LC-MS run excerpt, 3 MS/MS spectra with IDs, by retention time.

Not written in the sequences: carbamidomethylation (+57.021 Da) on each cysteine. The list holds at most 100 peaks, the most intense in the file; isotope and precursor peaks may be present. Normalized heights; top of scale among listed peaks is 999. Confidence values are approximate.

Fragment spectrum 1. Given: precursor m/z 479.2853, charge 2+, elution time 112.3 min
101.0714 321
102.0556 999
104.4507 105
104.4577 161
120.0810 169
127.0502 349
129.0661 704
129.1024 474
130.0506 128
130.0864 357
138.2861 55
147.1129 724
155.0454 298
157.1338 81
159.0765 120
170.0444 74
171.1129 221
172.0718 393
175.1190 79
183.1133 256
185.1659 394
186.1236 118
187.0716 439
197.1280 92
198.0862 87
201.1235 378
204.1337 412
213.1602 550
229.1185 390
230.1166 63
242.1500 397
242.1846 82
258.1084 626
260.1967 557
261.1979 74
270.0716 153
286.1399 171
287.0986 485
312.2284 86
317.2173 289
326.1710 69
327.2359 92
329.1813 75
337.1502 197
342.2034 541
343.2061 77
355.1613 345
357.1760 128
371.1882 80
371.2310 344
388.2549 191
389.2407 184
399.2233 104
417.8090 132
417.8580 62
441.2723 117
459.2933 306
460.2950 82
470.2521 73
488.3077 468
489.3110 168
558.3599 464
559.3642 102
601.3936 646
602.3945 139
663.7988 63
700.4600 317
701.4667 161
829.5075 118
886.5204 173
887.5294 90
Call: AGEVLVEIK (very strong)
Precursor error: +1.9 ppm | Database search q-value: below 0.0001
Peak labels: a2 = 101.0714, imm(E) = 102.0556, b2 = 129.0661, y1-H2O = 129.1024, y1-NH3 = 130.0864, y1 = 147.1129, a3 = 230.1166, y2-H2O = 242.1846, b3 = 258.1084, y2 = 260.1967, y2 isotope = 261.1979, int GEV = 286.1399, int VLV = 312.2284, a4 = 329.1813, int EVL = 342.2034, int EVL isotope = 343.2061, b4 = 357.1760, y3-H2O = 371.2310, y3 = 389.2407, int GEVL = 399.2233, int EVLV = 441.2723, y4 = 488.3077, y4 isotope = 489.3110, y5 = 601.3936, y5 isotope = 602.3945, y6 = 700.4600, y6 isotope = 701.4667, y7 = 829.5075, y8 = 886.5204, y8 isotope = 887.5294
Probable co-eluting peptide: GNDIVAALGK [z=2] - b2 = 172.0718, y2 = 204.1337, b3 = 287.0986, y3 = 317.2173, y4 = 388.2549, y5 = 459.2933, y6 = 558.3599

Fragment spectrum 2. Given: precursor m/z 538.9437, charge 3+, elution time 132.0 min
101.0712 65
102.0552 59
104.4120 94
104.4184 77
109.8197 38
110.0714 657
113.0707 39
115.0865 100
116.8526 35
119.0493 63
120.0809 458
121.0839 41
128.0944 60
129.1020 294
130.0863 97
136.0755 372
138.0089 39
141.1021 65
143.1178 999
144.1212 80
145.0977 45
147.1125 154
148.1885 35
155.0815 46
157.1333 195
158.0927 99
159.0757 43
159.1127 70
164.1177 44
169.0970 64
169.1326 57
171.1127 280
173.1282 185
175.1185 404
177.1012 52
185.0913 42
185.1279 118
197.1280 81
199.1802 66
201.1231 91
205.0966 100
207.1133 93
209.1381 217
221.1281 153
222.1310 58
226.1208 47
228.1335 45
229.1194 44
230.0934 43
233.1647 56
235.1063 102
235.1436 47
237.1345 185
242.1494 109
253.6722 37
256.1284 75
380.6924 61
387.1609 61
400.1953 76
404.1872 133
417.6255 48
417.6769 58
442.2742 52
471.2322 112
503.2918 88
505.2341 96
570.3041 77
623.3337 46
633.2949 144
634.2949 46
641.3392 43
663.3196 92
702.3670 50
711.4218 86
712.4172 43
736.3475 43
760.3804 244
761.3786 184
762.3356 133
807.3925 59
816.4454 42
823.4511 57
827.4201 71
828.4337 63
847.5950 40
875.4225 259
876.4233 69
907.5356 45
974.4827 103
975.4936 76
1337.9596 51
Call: GLAYVHVIEGATGGDR (very strong)
Precursor error: -4.3 ppm | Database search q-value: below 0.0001
Peak labels: imm(E) = 102.0552, imm(H) = 110.0714, imm(Y) = 136.0755, a2 = 143.1178, a2 isotope = 144.1212, int LA-CO = 157.1333, y1-NH3 = 158.0927, int TG = 159.0757, b2 = 171.1127, y1 = 175.1185, int LA = 185.1279, int AY-CO = 207.1133, int VH-CO = 209.1381, int AY = 235.1063, int VH = 237.1345, b3 = 242.1494, y4-NH3 = 387.1609, int YVH = 400.1953, y4 = 404.1872, int AYVH = 471.2322, y5 = 505.2341, b6-H2O = 623.3337, y7 = 633.2949, y7 isotope = 634.2949, b6 = 641.3392, y8 = 762.3356, y9 = 875.4225, y9 isotope = 876.4233, y10 = 974.4827, y10 isotope = 975.4936

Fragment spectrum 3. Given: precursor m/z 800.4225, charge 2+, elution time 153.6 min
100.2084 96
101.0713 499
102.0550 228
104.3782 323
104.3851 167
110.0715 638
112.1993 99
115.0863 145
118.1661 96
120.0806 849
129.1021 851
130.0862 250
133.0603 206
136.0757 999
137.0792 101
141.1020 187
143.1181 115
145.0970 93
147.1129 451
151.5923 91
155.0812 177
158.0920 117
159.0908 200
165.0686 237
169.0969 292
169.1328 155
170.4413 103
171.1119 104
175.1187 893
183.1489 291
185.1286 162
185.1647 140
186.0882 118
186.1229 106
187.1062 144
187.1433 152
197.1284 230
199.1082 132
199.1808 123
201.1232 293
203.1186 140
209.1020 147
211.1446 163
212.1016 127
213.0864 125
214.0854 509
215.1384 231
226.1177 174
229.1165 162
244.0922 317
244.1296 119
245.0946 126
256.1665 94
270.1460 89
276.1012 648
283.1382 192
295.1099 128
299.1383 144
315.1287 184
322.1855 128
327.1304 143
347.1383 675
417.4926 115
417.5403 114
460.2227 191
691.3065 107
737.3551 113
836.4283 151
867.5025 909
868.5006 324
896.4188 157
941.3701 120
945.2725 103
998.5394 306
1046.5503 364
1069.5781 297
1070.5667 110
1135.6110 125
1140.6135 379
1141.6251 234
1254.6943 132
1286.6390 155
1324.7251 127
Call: M[Oxidation]QALAAMPAPVAASVR (strong)
Precursor error: +2.0 ppm | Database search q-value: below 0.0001
Peak labels: imm(Q) = 101.0713, y1-NH3 = 158.0920, y1 = 175.1187, b2-CH4SO = 212.1016, int ALA = 256.1665, b2 = 276.1012, b3-CH4SO = 283.1382, b3 = 347.1383, b4 = 460.2227, y9 = 867.5025, y9 isotope = 868.5006, y10 = 998.5394, y11 = 1069.5781, y12 = 1140.6135, y12 isotope = 1141.6251, y14 = 1324.7251

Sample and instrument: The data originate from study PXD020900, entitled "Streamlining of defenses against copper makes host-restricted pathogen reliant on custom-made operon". The sample originates from Bordetella bronchiseptica. Sample details: material: cells; medium: Stainer-Scholte medium. Cleavage enzyme: trypsin. Spectra were acquired on Q Exactive.